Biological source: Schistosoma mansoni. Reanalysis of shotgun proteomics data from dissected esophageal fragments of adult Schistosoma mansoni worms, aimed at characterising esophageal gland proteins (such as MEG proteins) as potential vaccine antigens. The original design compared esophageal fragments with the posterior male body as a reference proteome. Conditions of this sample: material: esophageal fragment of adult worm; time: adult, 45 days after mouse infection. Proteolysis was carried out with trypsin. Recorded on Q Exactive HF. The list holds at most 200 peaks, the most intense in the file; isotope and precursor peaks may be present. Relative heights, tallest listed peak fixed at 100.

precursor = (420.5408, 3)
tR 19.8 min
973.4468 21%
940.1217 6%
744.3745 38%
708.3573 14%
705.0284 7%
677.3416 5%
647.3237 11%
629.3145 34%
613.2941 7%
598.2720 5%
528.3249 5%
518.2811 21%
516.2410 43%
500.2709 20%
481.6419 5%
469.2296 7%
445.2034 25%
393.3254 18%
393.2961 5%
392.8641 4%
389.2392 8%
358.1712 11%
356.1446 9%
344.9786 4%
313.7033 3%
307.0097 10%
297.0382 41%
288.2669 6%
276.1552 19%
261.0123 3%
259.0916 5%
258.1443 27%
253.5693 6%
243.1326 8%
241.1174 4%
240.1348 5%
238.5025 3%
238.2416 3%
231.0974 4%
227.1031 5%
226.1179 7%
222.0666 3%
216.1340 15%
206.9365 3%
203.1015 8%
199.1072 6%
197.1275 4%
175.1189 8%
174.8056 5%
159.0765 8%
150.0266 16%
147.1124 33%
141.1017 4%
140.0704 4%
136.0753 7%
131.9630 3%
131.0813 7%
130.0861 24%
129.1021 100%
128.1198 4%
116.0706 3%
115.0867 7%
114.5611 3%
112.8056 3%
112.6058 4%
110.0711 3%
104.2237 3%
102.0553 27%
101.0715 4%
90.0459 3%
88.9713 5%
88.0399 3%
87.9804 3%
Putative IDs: {"ASKNDPEELEK": "confident, 99%"}
Formula: C52H86N14O22
Matched intensity: 62%
Bonds covered: 8 of 10
Assigned peaks: 147.1124 y1, 276.1552 y2, 389.2392 y3, 518.2811 y4, 647.3237 y5, 744.3745 y6, 973.4468 y8, 159.0765 b2, 516.2410 b5, 613.2941 b6, 129.1021 y1-18, 130.0861 y1-17, 258.1443 y2-18, 500.2709 y4-18, 629.3145 y5-18, 131.0813 a2, 356.1446 int PEE, 358.1712 int KND, 445.2034 int SKND, 469.2296 int PEEL, 598.2720 int PEELE, 88.0399 imm(D), 102.0553 imm(E)